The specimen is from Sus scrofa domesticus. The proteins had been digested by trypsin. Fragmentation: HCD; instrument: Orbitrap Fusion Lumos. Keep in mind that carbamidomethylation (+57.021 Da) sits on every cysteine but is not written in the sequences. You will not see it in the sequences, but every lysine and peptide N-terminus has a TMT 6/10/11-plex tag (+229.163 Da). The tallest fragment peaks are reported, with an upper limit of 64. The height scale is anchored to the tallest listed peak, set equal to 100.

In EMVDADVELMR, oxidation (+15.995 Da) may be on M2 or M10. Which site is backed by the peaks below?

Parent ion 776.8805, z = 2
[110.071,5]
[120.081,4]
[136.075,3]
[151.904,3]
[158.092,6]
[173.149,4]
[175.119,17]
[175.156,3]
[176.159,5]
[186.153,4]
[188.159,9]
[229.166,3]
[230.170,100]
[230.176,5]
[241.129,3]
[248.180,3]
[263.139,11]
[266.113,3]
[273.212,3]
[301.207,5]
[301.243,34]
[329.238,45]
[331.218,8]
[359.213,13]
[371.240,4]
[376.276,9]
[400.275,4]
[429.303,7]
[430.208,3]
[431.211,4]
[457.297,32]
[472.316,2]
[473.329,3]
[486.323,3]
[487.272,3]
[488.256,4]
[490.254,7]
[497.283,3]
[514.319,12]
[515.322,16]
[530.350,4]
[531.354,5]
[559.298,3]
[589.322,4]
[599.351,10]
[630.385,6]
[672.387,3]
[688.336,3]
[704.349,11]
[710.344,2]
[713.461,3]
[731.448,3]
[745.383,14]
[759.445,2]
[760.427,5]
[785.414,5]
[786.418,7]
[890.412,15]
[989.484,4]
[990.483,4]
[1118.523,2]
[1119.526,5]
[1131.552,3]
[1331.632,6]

Compatible with b2 at 490.254, b4 at 704.349 and b6 at 890.412: M10. Not compatible: M2. The site is M10, that is, EMVDADVELM(+15.99)R.

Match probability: 99%
What each peak is:
mz,ion
158.09,y1-17
175.12,y1
230.17,cleaved tag
331.22,a1
359.21,b1
371.24,y3-64
490.25,b2
589.32,b3
599.35,y5-64
704.35,b4
785.41,y7-64
890.41,b6
989.48,b7
990.48,b7 13C
1118.52,b8